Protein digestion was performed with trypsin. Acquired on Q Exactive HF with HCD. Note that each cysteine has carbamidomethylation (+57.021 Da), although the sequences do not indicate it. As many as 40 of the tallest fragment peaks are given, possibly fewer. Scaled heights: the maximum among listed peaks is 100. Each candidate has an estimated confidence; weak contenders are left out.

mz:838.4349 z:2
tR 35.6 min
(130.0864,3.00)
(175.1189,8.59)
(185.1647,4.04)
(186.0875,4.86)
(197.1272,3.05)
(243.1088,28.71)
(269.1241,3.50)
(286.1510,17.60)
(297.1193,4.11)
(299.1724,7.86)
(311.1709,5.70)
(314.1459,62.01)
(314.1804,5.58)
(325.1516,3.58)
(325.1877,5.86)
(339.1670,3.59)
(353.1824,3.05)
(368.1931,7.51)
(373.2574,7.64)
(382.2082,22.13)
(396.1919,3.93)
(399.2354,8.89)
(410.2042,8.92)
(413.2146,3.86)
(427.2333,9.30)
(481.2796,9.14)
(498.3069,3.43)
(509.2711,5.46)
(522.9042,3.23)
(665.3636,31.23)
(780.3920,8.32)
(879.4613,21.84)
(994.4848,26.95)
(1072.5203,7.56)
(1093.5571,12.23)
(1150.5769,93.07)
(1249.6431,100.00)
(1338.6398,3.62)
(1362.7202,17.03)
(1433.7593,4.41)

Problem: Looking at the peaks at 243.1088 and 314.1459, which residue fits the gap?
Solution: The separation is 71.0371, consistent with alanine (A) at residue mass 71.0371.

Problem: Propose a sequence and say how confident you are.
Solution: GANAIVGVDVDYEVVR - firm

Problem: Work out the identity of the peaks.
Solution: 1249.6431 (y(11)), 1150.5769 (y(10)), 314.1459 (b(4)), 665.3636 (y(5)), 243.1088 (b(3)), 994.4848 (y(8)), 879.4613 (y(7)), 286.1510 (a(4)), 1362.7202 (y(12)), 1093.5571 (y(9)), 427.2333 (b(5)), 410.2042 (b(5)-NH3), 399.2354 (a(5)), 175.1189 (y(1)), 780.3920 (y(6)), 299.1724 (int. NAI), 373.2574 (y(3)), 509.2711 (b(6)-NH3), 186.0875 (int. AN), 1433.7593 (y(13)), 297.1193 (b(4)-NH3)

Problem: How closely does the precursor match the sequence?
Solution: Calc. m/z 838.4361, error -1.5 ppm.

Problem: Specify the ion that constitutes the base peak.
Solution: m/z 1249.6431 = y(11); the last 11 residues (VGVDVDYEVVR), charge 1+.

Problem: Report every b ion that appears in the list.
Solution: b3, b4 and b5.

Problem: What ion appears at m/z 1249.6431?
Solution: The peak at m/z 1249.6431 is y(11): the last 11 residues (VGVDVDYEVVR), charge 1+.